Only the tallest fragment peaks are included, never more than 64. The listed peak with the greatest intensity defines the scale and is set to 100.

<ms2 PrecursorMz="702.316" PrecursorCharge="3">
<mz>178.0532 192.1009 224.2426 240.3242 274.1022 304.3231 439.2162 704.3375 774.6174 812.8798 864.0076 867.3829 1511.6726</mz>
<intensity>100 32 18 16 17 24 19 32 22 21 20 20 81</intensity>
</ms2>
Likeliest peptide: YTESISEGEQNNDAKYEK
Estimated confidence: low, 60%
Measured neutral mass: 2103.926 Da
Identified fragments:
ion	m/z
SEG internal	274.1022
y3	439.2162
y14++	812.8798
b8	867.3829
y13	1511.6726

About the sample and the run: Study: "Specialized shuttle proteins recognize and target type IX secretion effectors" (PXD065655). Organism of origin: Flavobacterium johnsoniae. The sample: strain: CJ1827 (streptomycin-resistant derivative of ATCC 17061); material: cell lysate; medium: Casitone Yeast Extract (CYE); extract: anti-GFP co-immunoprecipitation after DSSO cross-linking. Proteins were proteolysed with trypsin. Instrument = Q Exactive Plus. Processing: isotope clusters collapsed and converted to charge 1; other peaks left as measured.